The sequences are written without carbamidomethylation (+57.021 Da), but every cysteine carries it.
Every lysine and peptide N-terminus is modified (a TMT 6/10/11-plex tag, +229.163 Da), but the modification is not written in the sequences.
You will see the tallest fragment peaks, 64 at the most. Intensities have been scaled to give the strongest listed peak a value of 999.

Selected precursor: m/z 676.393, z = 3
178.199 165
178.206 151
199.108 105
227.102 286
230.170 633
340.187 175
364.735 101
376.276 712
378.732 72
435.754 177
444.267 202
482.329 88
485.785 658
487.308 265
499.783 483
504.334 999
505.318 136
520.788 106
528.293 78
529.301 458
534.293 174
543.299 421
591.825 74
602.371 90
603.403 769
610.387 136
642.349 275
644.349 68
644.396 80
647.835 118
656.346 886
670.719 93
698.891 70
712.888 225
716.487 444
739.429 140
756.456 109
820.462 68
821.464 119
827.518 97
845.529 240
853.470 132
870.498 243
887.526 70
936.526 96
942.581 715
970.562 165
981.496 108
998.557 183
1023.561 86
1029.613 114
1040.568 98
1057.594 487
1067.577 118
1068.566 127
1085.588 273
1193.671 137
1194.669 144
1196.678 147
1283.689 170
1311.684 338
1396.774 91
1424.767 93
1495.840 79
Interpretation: RLQENQSPELVQK 99%
PTMs: only the fixed ones
Chemical formula: C82[13C]8H153N23[15N]2O27
Theoretical neutral mass: 2026.1577 Da
Share of listed intensity explained: 75%
Backbone bonds with an ion: 9 of 12
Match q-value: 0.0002
From protein: Protein OS-9 (Os9, Q8K2C7)
Residues whose order the peaks leave open: R1-E4
Explained peaks: y(1) 376.276 | y(2) 504.334 | y(3) 603.403 | y(4) 716.487 | y(5) 845.529 | y(6) 942.581 | y(7) 1029.613 | b(4) 756.456 | b(4)^2 378.732 | b(5) 870.498 | b(5)^2 435.754 | b(6) 998.557 | b(6)^2 499.783 | b(7) 1085.588 | b(7)^2 543.299 | b(8)^2 591.825 | b(9) 1311.684 | b(9)^2 656.346 | b(10) 1424.767 | b(10)^2 712.888 | y(2)-NH3 487.308 | y(5)-H2O 827.518 | b(2)-NH3 482.329 | b(3)-NH3 610.387 | b(4)-NH3 739.429 | b(5)-NH3 853.470 | b(7)-H2O 1067.577 | b(7)-NH3 1068.566 | b(7)-H2O^2 534.293 | b(9)-NH3^2 647.835 | a(6) 970.562 | a(7) 1057.594 | a(9) 1283.689 | a(10) 1396.774 | p-NH3^3 670.719 | int. PE-CO 199.108 | int. PE 227.102 | int. PEL 340.187 | cleaved tag 230.170

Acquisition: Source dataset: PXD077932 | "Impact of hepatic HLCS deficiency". The sample was sourced from Mus musculus. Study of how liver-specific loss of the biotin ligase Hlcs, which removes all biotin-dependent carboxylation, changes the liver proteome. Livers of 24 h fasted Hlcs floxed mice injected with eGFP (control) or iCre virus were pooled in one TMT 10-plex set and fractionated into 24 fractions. The digest was prepared with trypsin. The mass spectrometer used was Orbitrap Fusion Lumos, with HCD as the fragmentation method.